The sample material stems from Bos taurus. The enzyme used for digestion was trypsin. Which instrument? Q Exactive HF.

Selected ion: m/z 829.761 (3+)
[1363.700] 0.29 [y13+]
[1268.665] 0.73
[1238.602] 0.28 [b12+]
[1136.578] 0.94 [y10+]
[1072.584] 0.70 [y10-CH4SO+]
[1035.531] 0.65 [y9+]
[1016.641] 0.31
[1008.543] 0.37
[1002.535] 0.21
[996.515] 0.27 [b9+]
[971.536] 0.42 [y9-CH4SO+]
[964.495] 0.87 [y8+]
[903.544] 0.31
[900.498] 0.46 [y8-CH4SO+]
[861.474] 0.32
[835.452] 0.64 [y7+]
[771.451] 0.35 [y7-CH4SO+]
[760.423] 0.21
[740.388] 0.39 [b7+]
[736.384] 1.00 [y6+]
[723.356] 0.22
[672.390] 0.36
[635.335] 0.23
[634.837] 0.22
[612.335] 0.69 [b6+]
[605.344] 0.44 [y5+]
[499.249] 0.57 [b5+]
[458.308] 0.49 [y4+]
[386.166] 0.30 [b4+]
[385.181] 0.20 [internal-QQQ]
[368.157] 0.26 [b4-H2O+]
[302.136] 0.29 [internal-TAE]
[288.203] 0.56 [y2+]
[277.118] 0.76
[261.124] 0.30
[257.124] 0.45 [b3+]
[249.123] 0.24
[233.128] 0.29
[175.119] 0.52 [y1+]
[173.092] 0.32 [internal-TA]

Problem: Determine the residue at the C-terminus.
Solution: It is arginine (R).

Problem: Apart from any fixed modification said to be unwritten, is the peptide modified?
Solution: Yes. On the peptide: oxidation on M19.

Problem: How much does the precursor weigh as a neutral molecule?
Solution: 2486.261 Da, obtained as 3 × (m/z − 1.00728).

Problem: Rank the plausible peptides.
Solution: AGQELLQQQQGGITAEVMM(ox)GILR (0.98)

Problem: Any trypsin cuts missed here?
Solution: Zero missed sites.